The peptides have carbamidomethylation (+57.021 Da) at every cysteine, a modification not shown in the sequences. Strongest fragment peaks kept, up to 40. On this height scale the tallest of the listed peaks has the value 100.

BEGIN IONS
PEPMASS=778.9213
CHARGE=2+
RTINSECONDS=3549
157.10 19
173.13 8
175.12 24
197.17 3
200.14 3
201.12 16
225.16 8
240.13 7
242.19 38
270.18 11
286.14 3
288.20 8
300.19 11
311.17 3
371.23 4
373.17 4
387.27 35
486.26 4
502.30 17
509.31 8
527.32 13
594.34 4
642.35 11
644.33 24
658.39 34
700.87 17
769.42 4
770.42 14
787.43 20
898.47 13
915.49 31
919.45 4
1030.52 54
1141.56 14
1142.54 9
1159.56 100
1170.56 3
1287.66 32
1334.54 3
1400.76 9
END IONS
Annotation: 157.10 = b2; 175.12 = y1; 242.19 = a3; 270.18 = b3; 286.14 = EGV internal; 288.20 = y2; 371.23 = LKE internal; 373.17 = KED internal; 387.27 = y3; 486.26 = LKED internal; 502.30 = y4; 509.31 = b5-H2O; 527.32 = b5; 642.35 = b6; 644.33 = y11^2; 658.39 = y6; 700.87 = y12^2; 769.42 = y7-H2O; 787.43 = y7; 898.47 = y8-NH3; 915.49 = y8; 1030.52 = y9; 1141.56 = y10-H2O; 1142.54 = y10-NH3; 1159.56 = y10; 1170.56 = b11; 1287.66 = y11; 1400.76 = y12
Best match: GVLKEDQEGVDVLR (high)
Intensity explained: 87%
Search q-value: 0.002
Residues whose order the peaks leave open: G1-V2, G9-V10

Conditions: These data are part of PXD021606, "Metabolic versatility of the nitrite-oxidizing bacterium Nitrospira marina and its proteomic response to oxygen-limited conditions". Species sampled: Nitrospira marina Nb-295. Sample details: strain: Nb-295; material: cells. Enzymatic digestion was performed using trypsin. Acquired on Q Exactive.